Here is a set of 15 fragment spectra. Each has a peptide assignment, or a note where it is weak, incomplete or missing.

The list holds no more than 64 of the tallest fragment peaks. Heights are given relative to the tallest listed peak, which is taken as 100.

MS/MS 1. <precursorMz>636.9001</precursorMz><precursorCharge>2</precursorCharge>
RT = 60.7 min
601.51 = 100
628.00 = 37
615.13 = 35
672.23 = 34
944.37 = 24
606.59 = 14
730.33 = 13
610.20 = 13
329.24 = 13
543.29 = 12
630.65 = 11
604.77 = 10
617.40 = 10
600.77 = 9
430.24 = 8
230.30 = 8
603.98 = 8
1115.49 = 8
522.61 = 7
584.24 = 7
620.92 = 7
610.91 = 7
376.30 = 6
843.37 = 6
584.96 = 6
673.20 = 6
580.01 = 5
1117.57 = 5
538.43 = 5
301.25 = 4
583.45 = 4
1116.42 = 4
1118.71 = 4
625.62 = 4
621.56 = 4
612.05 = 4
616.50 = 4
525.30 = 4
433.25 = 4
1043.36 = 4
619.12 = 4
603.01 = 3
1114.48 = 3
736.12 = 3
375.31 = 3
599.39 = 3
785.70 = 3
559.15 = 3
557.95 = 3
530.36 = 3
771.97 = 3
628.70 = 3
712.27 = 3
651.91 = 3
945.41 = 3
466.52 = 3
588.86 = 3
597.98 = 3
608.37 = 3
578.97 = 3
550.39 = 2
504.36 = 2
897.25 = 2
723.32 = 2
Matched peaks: [(376.30, "y(1) +K[TMT6plex]"), (433.25, "y(2) +G"), (504.36, "y(3) +A"), (601.51, "y(4) +P"), (730.33, "y(5) +E"), (843.37, "y(6) +I"), (944.37, "y(7) +T"), (329.24, "b(1) +[TMT6plex]-V"), (430.24, "b(2) +T"), (543.29, "b(3) +I"), (672.23, "b(4) +E"), (584.24, "y(4)-NH3"), (712.27, "y(5)-H2O"), (525.30, "b(3)-H2O"), (628.00, "precursor-H2O++"), (673.20, "b(4) isotope"), (945.41, "y(7) isotope")]
Putative peptide: [TMT6plex]-VTIEPAGK[TMT6plex] - secure
Monoisotopic mass: 1271.7855 Da | Mass error: +0.1 ppm

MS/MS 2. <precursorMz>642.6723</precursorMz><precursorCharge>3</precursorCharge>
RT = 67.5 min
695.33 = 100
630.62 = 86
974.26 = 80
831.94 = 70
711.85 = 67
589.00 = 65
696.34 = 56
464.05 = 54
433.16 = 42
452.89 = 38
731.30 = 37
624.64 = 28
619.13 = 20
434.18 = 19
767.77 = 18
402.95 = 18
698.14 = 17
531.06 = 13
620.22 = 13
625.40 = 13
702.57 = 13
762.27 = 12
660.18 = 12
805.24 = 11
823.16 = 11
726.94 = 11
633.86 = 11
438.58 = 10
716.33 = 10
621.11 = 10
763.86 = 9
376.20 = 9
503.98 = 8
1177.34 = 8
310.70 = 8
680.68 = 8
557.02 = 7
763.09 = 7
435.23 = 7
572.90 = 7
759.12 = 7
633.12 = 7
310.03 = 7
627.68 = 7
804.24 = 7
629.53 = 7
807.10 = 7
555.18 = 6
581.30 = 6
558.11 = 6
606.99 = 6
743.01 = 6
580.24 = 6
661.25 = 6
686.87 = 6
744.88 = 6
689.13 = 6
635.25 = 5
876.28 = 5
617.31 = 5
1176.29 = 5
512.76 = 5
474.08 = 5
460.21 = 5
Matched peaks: [(402.95, "y(3) +DLR"), (474.08, "y(4) +A"), (531.06, "y(5) +G"), (731.30, "y(7) +AE"), (831.94, "y(8) +T"), (460.21, "y(9)++ +S"), (807.10, "b(5)"), (698.14, "b(11)++"), (726.94, "b(12)++ +G"), (762.27, "b(13)++ +A"), (876.28, "b(15)++ +DL"), (589.00, "b(9)-H2O++"), (503.98, "y(10)++ or b(7)++"), (624.64, "b(10)-H2O++ or y(12)-H2O++"), (633.86, "y(12)++ or b(10)++"), (660.18, "y(6) or b(4)")]
Putative peptide: [TMT6plex]-TSEIFLSSTAEGADLR - probable
Monoisotopic mass: 1924.9945 Da | Mass error: +0.3 ppm

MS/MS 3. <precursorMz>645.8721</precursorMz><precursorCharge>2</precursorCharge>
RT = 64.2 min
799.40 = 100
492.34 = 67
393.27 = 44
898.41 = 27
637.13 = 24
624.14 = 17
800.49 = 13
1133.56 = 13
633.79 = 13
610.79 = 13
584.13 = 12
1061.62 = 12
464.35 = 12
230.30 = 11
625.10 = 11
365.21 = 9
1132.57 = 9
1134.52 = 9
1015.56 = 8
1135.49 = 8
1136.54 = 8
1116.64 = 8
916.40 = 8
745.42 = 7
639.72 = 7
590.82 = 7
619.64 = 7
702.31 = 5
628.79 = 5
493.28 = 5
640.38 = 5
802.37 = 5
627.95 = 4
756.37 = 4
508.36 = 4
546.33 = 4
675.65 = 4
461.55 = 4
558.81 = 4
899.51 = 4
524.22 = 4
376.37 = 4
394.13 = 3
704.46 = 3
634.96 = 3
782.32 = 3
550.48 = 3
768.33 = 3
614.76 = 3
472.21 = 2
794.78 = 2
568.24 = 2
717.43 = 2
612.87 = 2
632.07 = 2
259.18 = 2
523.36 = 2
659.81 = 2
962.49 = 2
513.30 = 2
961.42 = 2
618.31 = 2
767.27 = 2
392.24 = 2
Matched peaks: [(546.33, "y(5)"), (702.31, "y(7) +GV"), (799.40, "y(8) +P"), (898.41, "y(9) +V"), (393.27, "b(1) +[TMT6plex]-Y"), (492.34, "b(2) +V"), (745.42, "b(5) +PGV"), (802.37, "b(6) +G"), (916.40, "b(7) +N"), (1015.56, "b(8) +V"), (1116.64, "b(9) +T"), (259.18, "y(2)-NH3"), (472.21, "y(4)-NH3"), (782.32, "y(8)-NH3"), (365.21, "a(1)"), (464.35, "a(2)"), (618.31, "a(4)"), (717.43, "a(5)"), (637.13, "precursor-H2O++"), (394.13, "b(1) isotope"), (493.28, "b(2) isotope"), (800.49, "y(8) isotope")]
Putative peptide: [TMT6plex]-YVPGVGNVTR - secure
Monoisotopic mass: 1289.7295 Da | Mass error: +0.1 ppm

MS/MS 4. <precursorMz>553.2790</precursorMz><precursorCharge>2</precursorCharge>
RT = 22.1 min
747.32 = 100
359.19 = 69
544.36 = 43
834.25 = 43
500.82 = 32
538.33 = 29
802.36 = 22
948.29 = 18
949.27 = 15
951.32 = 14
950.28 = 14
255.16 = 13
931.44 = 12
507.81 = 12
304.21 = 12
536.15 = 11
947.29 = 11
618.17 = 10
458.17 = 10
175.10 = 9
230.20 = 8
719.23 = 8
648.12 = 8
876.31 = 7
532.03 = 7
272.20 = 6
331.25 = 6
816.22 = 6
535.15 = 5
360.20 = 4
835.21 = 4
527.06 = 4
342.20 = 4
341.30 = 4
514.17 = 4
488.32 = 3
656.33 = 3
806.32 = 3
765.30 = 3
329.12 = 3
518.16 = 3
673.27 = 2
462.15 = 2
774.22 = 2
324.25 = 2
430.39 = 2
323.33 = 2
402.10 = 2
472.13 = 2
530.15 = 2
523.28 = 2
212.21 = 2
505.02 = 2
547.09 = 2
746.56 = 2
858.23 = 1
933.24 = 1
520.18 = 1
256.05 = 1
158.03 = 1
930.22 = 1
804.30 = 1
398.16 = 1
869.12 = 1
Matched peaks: [(175.10, "y(1) +R"), (272.20, "y(2) +P"), (488.32, "y(4) +ES"), (648.12, "y(5) +C[Carbamidomethyl]"), (747.32, "y(6) +V"), (458.17, "b(2) +[TMT6plex]-EV"), (618.17, "b(3) +C[Carbamidomethyl]"), (834.25, "b(5) +ES"), (931.44, "b(6) +P"), (255.16, "y(2)-NH3"), (342.20, "y(3)-NH3"), (331.25, "a(1)"), (430.39, "a(2)"), (806.32, "a(5)"), (359.19, "y(3) or b(1)"), (544.36, "precursor-H2O++"), (835.21, "b(5) isotope")]
Putative peptide: [TMT6plex]-EVC[Carbamidomethyl]ESPR - secure
Monoisotopic mass: 1104.5436 Da | Mass error: -0.2 ppm

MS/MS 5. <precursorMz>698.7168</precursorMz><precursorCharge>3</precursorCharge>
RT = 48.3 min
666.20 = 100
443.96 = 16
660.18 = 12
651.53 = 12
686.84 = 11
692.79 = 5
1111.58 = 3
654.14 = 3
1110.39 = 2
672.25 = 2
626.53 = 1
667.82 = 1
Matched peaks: [(443.96, "y(6)++"), (1110.39, "b(9)-H3PO4"), (666.20, "precursor-H3PO4+++"), (692.79, "precursor-H2O+++")]
Putative peptide: [TMT6plex]-QSPISTPTS[Phospho]PGSLRK[TMT6plex] - outside chance / [TMT6plex]-QS[Phospho]PISTPTSPGSLRK[TMT6plex] - outside chance / [TMT6plex]-QSPIST[Phospho]PTSPGSLRK[TMT6plex] - outside chance / [TMT6plex]-QSPISTPTSPGS[Phospho]LRK[TMT6plex] - outside chance

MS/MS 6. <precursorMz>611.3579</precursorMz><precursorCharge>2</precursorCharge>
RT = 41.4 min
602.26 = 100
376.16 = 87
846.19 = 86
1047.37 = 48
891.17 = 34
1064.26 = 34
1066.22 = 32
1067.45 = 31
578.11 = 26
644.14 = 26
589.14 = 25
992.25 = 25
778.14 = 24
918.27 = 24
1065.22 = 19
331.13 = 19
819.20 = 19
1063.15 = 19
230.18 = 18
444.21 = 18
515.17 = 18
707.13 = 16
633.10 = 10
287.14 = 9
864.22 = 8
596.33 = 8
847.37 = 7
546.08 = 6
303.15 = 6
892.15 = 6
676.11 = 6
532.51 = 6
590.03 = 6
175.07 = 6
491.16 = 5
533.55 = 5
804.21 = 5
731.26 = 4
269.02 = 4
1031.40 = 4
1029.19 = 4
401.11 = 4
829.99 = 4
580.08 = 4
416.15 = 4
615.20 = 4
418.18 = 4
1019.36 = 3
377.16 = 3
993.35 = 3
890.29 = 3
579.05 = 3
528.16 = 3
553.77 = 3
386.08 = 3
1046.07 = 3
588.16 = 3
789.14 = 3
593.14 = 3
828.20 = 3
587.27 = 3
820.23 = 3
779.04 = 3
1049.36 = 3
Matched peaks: [(376.16, "y(1) +K[TMT6plex]"), (491.16, "y(2) +D"), (578.11, "y(3) +S"), (707.13, "y(4) +E"), (778.14, "y(5) +A"), (891.17, "y(6) +L"), (331.13, "b(1) +[TMT6plex]-T"), (444.21, "b(2) +L"), (515.17, "b(3) +A"), (644.14, "b(4) +E"), (731.26, "b(5) +S"), (846.19, "b(6) +D"), (828.20, "b(6)-H2O"), (303.15, "a(1)"), (416.15, "a(2)"), (602.26, "precursor-H2O++"), (377.16, "y(1) isotope"), (579.05, "y(3) isotope"), (779.04, "y(5) isotope"), (847.37, "b(6) isotope"), (892.15, "y(6) isotope")]
Putative peptide: [TMT6plex]-TLAESDK[TMT6plex] - secure
Monoisotopic mass: 1220.7018 Da | Mass error: -0.5 ppm

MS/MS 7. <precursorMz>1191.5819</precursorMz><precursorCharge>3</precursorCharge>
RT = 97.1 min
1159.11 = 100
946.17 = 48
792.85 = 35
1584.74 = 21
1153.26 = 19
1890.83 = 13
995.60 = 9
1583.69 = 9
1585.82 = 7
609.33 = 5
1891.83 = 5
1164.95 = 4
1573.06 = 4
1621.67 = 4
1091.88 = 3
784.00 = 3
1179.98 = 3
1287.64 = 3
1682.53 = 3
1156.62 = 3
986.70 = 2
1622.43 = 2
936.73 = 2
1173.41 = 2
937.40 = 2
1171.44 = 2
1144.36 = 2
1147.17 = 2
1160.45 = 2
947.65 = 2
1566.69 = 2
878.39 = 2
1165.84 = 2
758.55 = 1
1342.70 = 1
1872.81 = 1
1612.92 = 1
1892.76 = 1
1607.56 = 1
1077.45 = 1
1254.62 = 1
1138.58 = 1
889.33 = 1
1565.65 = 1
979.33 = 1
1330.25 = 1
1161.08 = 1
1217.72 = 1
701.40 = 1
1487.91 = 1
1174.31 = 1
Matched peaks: [(1583.69, "y(15)"), (1890.83, "y(18) +PPL"), (946.17, "y(18)++"), (1621.67, "y(31)++"), (609.33, "b(10)++"), (1682.53, "b(14)"), (995.60, "b(17)++ +PPL"), (1171.44, "y(11)-H2O"), (1584.74, "b(14)-H3PO4"), (792.85, "b(14)-H3PO4++"), (1159.11, "precursor-H3PO4+++"), (1585.82, "b(14)-H3PO4 isotope")]
Putative peptide: [TMT6plex]-TPASSSETARPSNS[Phospho]PPLPPSLPLTGTAEEESR - probable
Monoisotopic mass: 3571.7246 Da | Mass error: -0.2 ppm

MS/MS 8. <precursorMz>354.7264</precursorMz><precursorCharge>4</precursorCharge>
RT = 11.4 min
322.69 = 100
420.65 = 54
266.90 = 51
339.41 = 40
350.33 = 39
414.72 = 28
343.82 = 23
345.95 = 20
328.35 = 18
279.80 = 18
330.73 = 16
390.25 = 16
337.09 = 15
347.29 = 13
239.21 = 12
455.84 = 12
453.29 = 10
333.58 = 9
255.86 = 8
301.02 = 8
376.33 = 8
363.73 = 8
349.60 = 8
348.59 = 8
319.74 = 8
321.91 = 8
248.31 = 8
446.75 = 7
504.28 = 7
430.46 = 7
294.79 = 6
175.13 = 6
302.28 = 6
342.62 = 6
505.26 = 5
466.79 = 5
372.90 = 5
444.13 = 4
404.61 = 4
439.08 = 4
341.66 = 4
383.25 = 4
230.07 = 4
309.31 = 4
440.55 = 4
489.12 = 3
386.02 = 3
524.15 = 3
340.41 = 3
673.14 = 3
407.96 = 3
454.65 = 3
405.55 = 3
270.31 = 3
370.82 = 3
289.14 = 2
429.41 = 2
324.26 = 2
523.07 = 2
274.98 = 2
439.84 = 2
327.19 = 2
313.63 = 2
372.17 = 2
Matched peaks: [(175.13, "y(1) +R"), (289.14, "y(2) +N"), (390.25, "y(3) +T"), (420.65, "b(3)++ +[TMT6plex]-RK[TMT6plex]P"), (414.72, "b(7)+++"), (279.80, "y(5)-H2O++"), (328.35, "y(6)-H2O++"), (350.33, "precursor-H2O++++")]
Putative peptide: [TMT6plex]-RK[TMT6plex]PSVTNR - probable
Monoisotopic mass: 1414.8774 Da | Mass error: -0.7 ppm

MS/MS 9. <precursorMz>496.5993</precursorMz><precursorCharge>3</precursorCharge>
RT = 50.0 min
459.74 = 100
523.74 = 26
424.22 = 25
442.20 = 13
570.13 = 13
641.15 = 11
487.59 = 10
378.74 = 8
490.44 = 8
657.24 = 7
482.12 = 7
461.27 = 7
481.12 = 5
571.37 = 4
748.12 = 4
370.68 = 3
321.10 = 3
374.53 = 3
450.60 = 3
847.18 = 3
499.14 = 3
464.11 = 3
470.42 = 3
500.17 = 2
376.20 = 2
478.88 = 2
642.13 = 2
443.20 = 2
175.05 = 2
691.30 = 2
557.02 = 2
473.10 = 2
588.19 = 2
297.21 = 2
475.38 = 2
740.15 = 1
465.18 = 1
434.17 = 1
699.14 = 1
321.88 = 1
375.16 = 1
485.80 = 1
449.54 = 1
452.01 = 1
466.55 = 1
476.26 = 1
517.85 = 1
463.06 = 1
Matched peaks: [(641.15, "y(7)"), (321.10, "y(7)++"), (370.68, "y(8)++ +V"), (748.12, "b(5)"), (847.18, "b(6) +V"), (424.22, "b(6)++"), (459.74, "b(7)++ +A"), (523.74, "b(9)++ +AG"), (657.24, "b(12)++ +PGI"), (481.12, "y(5)-H2O"), (482.12, "y(5)-NH3"), (442.20, "y(4) or y(9)-NH3++"), (570.13, "y(6) or b(4)-H2O"), (490.44, "precursor-H2O+++"), (642.13, "y(7) isotope")]
Putative peptide: [TMT6plex]-SEAAC[Carbamidomethyl]VAAGPGIR - secure
Monoisotopic mass: 1486.7765 Da | Mass error: -0.3 ppm

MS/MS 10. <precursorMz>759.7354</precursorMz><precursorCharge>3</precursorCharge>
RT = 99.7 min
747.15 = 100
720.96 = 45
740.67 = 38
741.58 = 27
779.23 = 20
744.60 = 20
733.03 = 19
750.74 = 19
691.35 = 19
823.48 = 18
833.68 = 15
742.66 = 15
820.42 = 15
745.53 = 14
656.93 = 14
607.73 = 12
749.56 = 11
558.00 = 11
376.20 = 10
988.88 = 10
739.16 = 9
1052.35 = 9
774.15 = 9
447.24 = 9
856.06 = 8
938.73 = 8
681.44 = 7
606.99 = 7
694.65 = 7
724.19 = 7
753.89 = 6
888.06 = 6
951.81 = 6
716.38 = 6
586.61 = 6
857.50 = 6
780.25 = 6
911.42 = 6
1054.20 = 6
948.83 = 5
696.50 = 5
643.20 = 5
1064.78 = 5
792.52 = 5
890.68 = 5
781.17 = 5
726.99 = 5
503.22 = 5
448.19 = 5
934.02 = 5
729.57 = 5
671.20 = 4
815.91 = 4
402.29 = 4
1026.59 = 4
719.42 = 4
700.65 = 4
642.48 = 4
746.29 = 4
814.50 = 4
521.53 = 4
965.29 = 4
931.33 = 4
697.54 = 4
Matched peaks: [(402.29, "y(3) +NIR"), (503.22, "y(4) +T"), (779.23, "y(6) +FE"), (607.73, "b(9)++"), (656.93, "b(10)++ +V"), (823.48, "b(13)++ +SVF"), (938.73, "b(15)++ +ET"), (1052.35, "b(17)++ +NI"), (691.35, "b(11)-H2O++"), (740.67, "b(12)-H2O++"), (780.25, "y(6) isotope")]
Putative peptide: [TMT6plex]-DVNLDNDVVVSVFETNIR - probable
Monoisotopic mass: 2276.1851 Da | Mass error: -0.3 ppm

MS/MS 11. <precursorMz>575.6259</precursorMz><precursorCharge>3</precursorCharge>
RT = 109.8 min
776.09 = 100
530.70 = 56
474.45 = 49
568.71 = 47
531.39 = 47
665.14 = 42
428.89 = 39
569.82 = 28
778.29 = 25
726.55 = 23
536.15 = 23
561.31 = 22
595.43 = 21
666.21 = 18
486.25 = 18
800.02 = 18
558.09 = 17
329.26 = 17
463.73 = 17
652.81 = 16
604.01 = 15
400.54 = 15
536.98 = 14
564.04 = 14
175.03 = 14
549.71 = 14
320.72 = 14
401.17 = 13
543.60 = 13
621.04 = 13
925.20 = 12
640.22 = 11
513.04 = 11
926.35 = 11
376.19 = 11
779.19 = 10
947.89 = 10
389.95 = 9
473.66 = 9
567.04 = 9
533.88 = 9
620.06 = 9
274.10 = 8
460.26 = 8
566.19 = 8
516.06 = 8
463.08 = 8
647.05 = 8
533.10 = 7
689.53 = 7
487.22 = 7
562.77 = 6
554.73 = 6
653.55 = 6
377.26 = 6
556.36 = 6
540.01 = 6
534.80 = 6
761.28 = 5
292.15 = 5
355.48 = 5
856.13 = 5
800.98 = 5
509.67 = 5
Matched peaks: [(175.03, "y(1) +R"), (274.10, "y(2) +V"), (536.15, "y(4) +DF"), (665.14, "y(5) +E"), (778.29, "y(6) +L"), (389.95, "y(6)++"), (925.20, "y(7) +F"), (463.08, "y(7)++"), (543.60, "y(8)++ +C[Carbamidomethyl]"), (620.06, "y(10)++ +PG"), (486.25, "b(3) +[TMT6plex]-AAN"), (640.22, "b(5) +PG"), (400.54, "b(6)++ +C[Carbamidomethyl]"), (474.45, "b(7)++ +F"), (530.70, "b(8)++ +L"), (595.43, "b(9)++ +E"), (652.81, "b(10)++ +D"), (726.55, "b(11)++ +F"), (776.09, "b(12)++ +V"), (761.28, "y(6)-NH3"), (562.77, "y(9)-H2O++"), (566.19, "b(4)-NH3"), (487.22, "b(3) isotope"), (666.21, "y(5) isotope"), (779.19, "y(6) isotope")]
Putative peptide: [TMT6plex]-AANPGC[Carbamidomethyl]FLEDFVR - secure
Monoisotopic mass: 1723.8555 Da | Mass error: +0.2 ppm

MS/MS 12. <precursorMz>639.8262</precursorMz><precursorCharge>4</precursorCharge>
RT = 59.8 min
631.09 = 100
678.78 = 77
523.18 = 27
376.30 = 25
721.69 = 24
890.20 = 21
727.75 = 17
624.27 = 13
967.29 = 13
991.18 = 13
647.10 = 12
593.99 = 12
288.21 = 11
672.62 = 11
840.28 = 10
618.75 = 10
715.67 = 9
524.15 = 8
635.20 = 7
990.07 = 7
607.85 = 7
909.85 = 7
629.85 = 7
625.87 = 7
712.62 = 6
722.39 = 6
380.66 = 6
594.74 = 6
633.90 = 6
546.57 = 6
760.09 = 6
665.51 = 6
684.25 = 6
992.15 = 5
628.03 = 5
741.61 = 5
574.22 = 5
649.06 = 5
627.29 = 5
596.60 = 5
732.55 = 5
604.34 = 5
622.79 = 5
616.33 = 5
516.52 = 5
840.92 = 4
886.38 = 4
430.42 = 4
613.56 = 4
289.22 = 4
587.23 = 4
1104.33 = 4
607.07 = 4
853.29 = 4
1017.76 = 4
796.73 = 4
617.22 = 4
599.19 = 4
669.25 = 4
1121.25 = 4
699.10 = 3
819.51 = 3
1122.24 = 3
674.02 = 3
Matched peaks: [(376.30, "y(1) +K[TMT6plex]"), (523.18, "y(2) +F"), (624.27, "y(3) +T"), (647.10, "b(4)"), (909.85, "b(14)++"), (967.29, "b(15)++ +N"), (678.78, "b(16)+++ +T"), (840.28, "y(12)-H2O++"), (715.67, "y(10)-H2O++ or y(10)-NH3++"), (890.20, "y(13)-H2O++ or y(13)-NH3++"), (524.15, "y(2) isotope")]
Putative peptide: [TMT6plex]-ASQMIVSYDEHDVNNTFK[TMT6plex] - probable
Monoisotopic mass: 2555.2732 Da | Mass error: +1.0 ppm

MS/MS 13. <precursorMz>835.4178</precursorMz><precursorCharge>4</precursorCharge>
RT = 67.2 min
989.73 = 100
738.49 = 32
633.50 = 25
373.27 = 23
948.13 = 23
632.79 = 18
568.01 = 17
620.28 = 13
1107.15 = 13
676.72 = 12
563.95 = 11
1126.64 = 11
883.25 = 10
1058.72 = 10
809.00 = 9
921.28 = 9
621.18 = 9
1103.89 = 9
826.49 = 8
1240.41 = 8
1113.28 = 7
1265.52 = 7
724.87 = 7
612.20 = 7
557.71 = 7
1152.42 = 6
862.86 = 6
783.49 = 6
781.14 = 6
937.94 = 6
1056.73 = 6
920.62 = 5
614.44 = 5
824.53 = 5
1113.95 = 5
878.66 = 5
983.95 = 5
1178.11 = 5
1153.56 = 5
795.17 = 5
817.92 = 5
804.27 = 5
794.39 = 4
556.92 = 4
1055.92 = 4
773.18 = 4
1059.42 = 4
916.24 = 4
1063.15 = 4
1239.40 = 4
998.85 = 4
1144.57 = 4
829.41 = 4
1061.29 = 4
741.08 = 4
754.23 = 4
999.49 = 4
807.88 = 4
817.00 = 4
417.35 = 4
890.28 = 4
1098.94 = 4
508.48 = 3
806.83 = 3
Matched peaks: [(373.27, "y(3) +PTR"), (883.25, "y(8)"), (807.88, "y(15)++"), (1058.72, "y(19)++"), (1107.15, "y(20)++ +P"), (738.49, "y(20)+++"), (1126.64, "b(8)"), (563.95, "b(8)++"), (1178.11, "b(19)++"), (989.73, "b(25)+++ or b(16)-H2O++")]
Putative peptide: [TMT6plex]-IRGPEESQPPQLYAAEDDETPAARDPTR - probable
Monoisotopic mass: 3337.6378 Da | Mass error: +1.3 ppm

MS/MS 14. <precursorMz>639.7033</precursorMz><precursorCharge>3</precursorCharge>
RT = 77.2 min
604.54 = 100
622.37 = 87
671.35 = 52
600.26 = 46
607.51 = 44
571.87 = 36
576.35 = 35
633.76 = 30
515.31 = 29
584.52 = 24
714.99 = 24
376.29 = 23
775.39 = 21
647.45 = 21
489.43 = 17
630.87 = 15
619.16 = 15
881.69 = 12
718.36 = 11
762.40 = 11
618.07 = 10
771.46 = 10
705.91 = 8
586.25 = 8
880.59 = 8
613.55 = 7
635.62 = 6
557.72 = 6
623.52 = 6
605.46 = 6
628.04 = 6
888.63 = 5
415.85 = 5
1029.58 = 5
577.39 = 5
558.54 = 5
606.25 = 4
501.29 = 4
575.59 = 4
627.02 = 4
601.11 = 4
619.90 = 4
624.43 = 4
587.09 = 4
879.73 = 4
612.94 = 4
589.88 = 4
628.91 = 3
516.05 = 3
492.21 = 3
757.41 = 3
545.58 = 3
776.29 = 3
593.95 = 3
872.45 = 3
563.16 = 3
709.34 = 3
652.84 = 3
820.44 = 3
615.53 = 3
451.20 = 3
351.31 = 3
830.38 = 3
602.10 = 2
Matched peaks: [(376.29, "y(1) +K[TMT6plex]"), (489.43, "y(2) +L"), (576.35, "y(3) +S"), (647.45, "y(4) +A"), (718.36, "y(5) +A"), (775.39, "y(6) +G"), (888.63, "y(7) +L"), (830.38, "b(4)"), (1029.58, "b(6) +AQ"), (515.31, "b(6)++"), (571.87, "b(7)++ +L"), (600.26, "b(8)++ +G"), (671.35, "b(10)++ +AA"), (714.99, "b(11)++ +S"), (771.46, "b(12)++ +L"), (705.91, "b(11)-H2O++"), (762.40, "b(12)-H2O++"), (633.76, "precursor-H2O+++"), (577.39, "y(3) isotope"), (776.29, "y(6) isotope")]
Putative peptide: [TMT6plex]-RWEEAQLGAASLK[TMT6plex] - secure
Monoisotopic mass: 1916.0885 Da | Mass error: -0.2 ppm

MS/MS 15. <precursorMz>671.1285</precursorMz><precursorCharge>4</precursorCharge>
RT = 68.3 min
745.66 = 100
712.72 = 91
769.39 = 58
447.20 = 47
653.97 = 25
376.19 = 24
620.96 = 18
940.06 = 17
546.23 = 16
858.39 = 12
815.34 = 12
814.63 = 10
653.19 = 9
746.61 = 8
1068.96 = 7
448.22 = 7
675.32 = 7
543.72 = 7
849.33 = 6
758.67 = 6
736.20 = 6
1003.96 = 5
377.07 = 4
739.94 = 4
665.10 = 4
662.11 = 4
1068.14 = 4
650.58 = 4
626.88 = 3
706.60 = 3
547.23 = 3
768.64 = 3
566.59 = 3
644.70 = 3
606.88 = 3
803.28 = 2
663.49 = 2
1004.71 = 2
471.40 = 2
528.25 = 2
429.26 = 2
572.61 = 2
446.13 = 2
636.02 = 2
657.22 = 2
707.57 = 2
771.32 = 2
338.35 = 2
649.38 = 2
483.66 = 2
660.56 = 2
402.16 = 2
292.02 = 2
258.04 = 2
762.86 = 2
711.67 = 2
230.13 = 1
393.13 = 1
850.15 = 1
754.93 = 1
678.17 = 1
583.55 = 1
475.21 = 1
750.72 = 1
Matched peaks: [(376.19, "y(1) +K[TMT6plex]"), (447.20, "y(2) +A"), (546.23, "y(3) +V"), (675.32, "y(4) +E"), (803.28, "y(5) +Q"), (471.40, "b(4)++"), (815.34, "b(9)++"), (858.39, "b(10)++ +S"), (940.06, "b(11)++ +Y"), (1003.96, "b(12)++ +Q"), (429.26, "y(2)-H2O"), (528.25, "y(3)-H2O"), (377.07, "y(1) isotope"), (448.22, "y(2) isotope"), (547.23, "y(3) isotope")]
Putative peptide: [TMT6plex]-K[TMT6plex]PEQPYQWLSYQEVAK[TMT6plex] - secure
Monoisotopic mass: 2680.4833 Da | Mass error: +0.6 ppm

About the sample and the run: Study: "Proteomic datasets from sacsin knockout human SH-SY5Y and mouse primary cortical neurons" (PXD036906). Taxonomy: Mus musculus. The sample was digested using trypsin. The experiment used CID for fragmentation. Fragment tolerance: 0.5 m/z.